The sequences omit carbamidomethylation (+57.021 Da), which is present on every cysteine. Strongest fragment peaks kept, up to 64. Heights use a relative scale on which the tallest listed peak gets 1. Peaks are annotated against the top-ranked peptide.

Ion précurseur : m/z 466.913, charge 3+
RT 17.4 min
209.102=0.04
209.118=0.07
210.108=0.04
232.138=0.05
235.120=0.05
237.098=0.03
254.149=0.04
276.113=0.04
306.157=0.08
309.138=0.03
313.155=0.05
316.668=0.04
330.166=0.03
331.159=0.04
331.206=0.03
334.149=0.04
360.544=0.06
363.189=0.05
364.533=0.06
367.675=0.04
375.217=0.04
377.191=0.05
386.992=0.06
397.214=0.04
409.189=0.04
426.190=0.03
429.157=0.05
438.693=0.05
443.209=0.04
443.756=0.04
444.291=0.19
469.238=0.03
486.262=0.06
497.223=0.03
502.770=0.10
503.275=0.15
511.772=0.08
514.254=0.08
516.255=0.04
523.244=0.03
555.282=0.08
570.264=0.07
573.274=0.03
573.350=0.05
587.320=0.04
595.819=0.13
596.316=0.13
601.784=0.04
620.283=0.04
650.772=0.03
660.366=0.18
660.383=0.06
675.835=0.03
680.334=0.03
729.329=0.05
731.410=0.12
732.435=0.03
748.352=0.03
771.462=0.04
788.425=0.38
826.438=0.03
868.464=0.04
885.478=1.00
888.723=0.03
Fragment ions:
885.478,y9
788.425,y8
444.291,y4
660.366,y6
596.316,y12++ iso1
595.819,y12++
731.410,y7
502.770,y10-H2O++
514.254,b5
306.157,b3
511.772,y10++
377.191,b4
235.120,int(HP)
232.138,y2
209.102,b2
868.464,y9-NH3
331.206,y3
330.166,int(SEL)
Suggested sequence: AHPAHPGASELVGR [very high]
Chemical formula: C60H95N21O18; Protein match: 2,5-dioxovalerate dehydrogenase (CCNA_02881, A0A0H3CBS0)

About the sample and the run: Sampled organism(s): Caulobacter vibrioides NA1000. Sample conditions: strain: NA1000; material: whole cells. Digestion enzyme: trypsin. Note that the instrument was timsTOF Pro.